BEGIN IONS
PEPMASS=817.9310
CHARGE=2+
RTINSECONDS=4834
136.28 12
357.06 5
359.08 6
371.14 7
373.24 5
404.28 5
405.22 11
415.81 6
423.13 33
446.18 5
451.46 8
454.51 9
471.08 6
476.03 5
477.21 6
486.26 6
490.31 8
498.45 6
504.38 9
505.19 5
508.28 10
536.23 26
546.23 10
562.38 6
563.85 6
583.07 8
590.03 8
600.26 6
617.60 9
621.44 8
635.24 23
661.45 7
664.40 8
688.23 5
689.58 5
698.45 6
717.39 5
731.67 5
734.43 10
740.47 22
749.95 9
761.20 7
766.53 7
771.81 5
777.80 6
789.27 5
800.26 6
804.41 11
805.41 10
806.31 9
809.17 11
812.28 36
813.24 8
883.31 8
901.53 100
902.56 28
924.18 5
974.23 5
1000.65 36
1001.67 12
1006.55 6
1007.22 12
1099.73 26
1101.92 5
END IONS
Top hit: SGYDIVVPSGPFLQR
Probability: 99%
PTMs: none
Formula: C75H115N19O22
Mass error: +0.6 ppm
Backbone bonds with an ion: 7 of 14
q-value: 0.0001
Precursor neutral mass: 1633.847 Da
Labelled peaks: immonium Y (136.28), b4-H2O (405.22), b4 (423.13), y8++ (451.46), a5 (508.28), b5 (536.23), y4-NH3 (546.23), b6 (635.24), y12++ (664.40), y6 (717.39), b7 (734.43), y7 (804.41), precursor-H2O++ (809.17), y8 (901.53), y8 iso1 (902.56), y9 (1000.65), y9 iso1 (1001.67), y10 (1099.73)

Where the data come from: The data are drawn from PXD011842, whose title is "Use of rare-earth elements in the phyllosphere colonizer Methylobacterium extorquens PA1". The sample was sourced from Methylorubrum extorquens PA1. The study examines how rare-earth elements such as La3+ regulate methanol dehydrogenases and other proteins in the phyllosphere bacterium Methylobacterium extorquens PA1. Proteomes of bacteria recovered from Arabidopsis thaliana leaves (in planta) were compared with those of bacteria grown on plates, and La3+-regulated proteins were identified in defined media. The sample: strain: PA1; material: bacterial cells; setting: in planta (Arabidopsis thaliana phyllosphere). Proteins were digested with trypsin. The instrument was Orbitrap Fusion, and the fragmentation method was HCD. Fragment m/z values are accurate only to about 0.5.